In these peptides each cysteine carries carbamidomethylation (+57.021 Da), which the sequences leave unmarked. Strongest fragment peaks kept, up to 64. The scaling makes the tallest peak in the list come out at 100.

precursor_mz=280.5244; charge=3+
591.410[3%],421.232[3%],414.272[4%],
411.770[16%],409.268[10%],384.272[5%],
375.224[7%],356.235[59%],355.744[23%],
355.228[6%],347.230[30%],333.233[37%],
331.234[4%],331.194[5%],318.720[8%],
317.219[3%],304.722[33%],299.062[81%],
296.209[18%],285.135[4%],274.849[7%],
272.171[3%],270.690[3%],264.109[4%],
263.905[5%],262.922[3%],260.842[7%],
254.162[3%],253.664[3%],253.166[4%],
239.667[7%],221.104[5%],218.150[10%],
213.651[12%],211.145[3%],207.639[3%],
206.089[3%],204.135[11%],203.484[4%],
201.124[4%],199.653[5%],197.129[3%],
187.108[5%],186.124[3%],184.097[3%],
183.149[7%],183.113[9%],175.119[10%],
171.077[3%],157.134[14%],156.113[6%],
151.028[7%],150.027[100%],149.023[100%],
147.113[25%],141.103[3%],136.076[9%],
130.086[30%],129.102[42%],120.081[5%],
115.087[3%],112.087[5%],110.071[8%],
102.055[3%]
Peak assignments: 112.087 = imm(R-NH3); 129.102 = y1-H2O; 130.086 = y1-NH3; 147.113 = y1; 186.124 = y2-H2O; 187.108 = y2-NH3; 204.135 = y2; 207.639 = y4^2+; 213.651 = b3^2+; 253.166 = b2-NH3; 253.664 = b4-NH3^2+; 274.849 = p-NH3^3+; 317.219 = y3; 318.720 = b5^2+; 347.230 = b6^2+; 355.228 = y6-NH3^2+; 409.268 = b3-NH3; 414.272 = y4
Suggested sequence: LRRPIGK (98%)
Molecular formula: C37H70N14O8; Calculated monoisotopic mass: 838.5501 Da; Share of listed intensity explained: 24%; Bonds covered: 4 of 6; Neutral mass: 838.551 Da; Stretches of unproven order: L1-R3

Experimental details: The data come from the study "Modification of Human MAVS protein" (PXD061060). Sample from Homo sapiens. HEK293 cells transfected with MAVS plasmid 24 h; MAVS immunoprecipitated, SDS-PAGE band excised, DTT/iodoacetamide, trypsin in-gel digestion; C18 nanoLC 85-min gradient, Ultimate 3000 coupled to Orbitrap Exploris 480. The protease here was trypsin. Which instrument and fragmentation? Orbitrap Exploris 480 and HCD.